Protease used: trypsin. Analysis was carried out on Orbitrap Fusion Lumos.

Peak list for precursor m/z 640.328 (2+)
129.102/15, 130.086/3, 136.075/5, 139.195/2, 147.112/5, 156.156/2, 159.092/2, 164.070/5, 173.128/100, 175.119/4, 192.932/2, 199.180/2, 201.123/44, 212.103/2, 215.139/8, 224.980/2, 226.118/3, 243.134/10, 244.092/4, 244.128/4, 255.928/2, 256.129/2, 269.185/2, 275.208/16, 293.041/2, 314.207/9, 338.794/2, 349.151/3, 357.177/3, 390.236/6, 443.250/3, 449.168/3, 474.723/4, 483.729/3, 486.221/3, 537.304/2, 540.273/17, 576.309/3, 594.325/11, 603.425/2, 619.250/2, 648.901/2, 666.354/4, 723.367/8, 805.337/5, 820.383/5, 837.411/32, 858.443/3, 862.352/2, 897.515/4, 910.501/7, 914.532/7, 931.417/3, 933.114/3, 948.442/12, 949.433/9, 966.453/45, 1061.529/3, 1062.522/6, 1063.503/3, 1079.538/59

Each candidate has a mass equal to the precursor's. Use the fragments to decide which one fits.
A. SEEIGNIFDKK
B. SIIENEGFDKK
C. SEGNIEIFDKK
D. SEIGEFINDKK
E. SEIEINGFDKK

SIIENEGFDKK, choice B. In terms of matched b and y ions, the counts are 4 for A, 14 for B, 4 for C, 3 for D and 5 for E.

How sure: confident, 99%
Assigned peaks: 129.102 y1-H2O, 130.086 y1-NH3, 147.112 y1, 173.128 a2, 201.123 b2, 215.139 IE-CO internal, 243.134 IE internal, 244.092 EN internal, 244.128 DK internal, 275.208 y2, 314.207 b3, 357.177 IEN internal, 390.236 y3, 443.250 b4, 449.168 EGFD internal, 474.723 y8-H2O^2, 483.729 y8^2, 486.221 IENE internal, 537.304 y4, 540.273 y9^2, 576.309 y5-H2O, 594.325 y5, 723.367 y6, 820.383 y7-NH3, 837.411 y7, 948.442 y8-H2O, 949.433 y8-NH3, 966.453 y8, 1061.529 y9-H2O, 1079.538 y9